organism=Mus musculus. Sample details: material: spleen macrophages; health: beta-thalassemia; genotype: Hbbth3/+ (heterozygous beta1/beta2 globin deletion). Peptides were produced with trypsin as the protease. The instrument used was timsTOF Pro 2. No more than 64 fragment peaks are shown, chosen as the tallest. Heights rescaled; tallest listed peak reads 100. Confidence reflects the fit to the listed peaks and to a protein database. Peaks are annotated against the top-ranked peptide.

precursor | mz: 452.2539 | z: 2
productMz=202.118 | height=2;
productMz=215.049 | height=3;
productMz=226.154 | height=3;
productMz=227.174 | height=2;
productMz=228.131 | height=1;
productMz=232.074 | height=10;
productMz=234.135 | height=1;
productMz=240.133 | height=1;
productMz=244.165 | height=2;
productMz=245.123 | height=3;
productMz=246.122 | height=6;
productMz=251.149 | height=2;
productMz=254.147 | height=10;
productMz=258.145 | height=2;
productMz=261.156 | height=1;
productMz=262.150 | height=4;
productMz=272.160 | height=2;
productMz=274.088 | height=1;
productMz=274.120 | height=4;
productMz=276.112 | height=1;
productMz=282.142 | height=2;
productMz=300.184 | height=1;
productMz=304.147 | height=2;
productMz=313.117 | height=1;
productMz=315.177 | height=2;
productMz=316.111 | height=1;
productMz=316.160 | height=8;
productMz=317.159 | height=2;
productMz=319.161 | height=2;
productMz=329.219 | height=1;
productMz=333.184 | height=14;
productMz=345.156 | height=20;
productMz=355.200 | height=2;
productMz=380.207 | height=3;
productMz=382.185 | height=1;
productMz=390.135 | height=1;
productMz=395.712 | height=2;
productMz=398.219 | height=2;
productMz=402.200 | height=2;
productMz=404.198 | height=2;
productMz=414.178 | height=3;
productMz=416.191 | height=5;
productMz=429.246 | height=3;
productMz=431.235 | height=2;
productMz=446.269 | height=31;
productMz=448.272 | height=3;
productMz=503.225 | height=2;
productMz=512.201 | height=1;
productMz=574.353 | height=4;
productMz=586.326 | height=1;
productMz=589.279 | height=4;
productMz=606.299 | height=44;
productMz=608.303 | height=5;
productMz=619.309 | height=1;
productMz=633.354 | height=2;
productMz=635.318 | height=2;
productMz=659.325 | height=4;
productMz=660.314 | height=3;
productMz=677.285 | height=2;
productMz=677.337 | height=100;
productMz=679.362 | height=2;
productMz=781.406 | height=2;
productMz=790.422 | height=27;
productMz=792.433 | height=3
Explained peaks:
ion	m/z
b2	227.174
y3-NH3	316.160
y3	333.184
y7++	395.712
y4-NH3	429.246
y4	446.269
y5-NH3	589.279
y5	606.299
y6-H2O	659.325
y6-NH3	660.314
y6	677.337
y7	790.422
Candidates: {"LLAC[Carbamidomethyl]LEGK": 0.60, "LLAC[Carbamidomethyl]IASR": 0.35}